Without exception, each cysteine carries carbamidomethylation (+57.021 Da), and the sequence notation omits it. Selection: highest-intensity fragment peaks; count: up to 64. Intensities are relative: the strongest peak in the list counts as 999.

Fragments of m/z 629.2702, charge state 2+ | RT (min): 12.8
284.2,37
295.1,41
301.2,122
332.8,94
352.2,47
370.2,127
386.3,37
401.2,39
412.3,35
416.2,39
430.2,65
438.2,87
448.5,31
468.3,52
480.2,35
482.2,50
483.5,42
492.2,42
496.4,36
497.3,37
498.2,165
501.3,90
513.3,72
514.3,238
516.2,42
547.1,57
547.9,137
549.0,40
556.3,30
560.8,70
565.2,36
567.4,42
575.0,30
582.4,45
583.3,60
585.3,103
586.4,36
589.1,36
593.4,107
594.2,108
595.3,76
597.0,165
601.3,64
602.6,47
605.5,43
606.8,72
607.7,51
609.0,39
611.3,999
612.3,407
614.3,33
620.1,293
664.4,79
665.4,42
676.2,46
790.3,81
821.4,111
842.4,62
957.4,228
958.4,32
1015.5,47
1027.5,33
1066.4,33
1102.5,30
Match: YHDMENPKSH - 0.99
PTMs: none | Formula: C53H76N16O18S | Protein match: Biotinidase (BTD, P43251) | Organism: Homo sapiens | Observed mass: 1256.526 Da | Order not fixed by the main ion series: M4-E5, P7-K8
Peak identities: b2 301.2; b3 416.2; y4 468.3; y9++ 547.9; y5-NH3 565.2; y5 582.4; precursor-H2O++ 620.1; b5 676.2; b6 790.3; y7 842.4; y8 957.4; y8 isotope 958.4; b8 1015.5; b9 1102.5

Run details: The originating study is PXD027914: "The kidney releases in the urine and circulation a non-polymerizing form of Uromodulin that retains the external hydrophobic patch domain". Sample organism: Homo sapiens. Enzyme: chymotrypsin. The experiment used CID for fragmentation. Fragment m/z values are accurate only to about 0.5.